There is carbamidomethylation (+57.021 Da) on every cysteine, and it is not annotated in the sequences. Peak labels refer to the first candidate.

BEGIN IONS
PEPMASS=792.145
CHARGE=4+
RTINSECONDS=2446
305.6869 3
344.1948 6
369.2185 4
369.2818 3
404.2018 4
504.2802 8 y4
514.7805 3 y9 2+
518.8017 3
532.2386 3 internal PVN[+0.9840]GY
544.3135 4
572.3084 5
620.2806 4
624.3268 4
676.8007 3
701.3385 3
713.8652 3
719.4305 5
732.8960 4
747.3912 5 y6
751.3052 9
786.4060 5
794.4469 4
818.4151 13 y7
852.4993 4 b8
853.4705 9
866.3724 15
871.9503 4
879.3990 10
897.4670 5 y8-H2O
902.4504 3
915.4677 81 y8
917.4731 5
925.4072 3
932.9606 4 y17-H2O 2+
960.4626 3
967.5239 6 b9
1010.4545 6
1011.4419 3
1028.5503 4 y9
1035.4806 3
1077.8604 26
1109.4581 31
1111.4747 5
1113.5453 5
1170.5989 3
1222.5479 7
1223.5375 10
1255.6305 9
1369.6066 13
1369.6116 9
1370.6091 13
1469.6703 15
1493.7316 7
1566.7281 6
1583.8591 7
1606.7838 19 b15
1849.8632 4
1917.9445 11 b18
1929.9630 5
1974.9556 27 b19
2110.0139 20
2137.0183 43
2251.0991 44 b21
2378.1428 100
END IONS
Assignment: GVRPDLLTDQTSAHDPVN[+0.9840]GYLPAGWSLER
Estimated probability: 60%
Competing matches: another sequence or form (40%)

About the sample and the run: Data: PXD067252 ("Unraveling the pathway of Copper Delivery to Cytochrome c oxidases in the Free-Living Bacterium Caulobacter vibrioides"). The sample under study is from Caulobacter vibrioides NA1000. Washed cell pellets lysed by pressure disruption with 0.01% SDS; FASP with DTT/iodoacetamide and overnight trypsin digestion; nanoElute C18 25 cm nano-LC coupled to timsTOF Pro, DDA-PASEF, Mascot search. Conditions of this sample: strain: NA1000; material: whole cells. The enzyme used for digestion was trypsin. These spectra were measured on timsTOF Pro.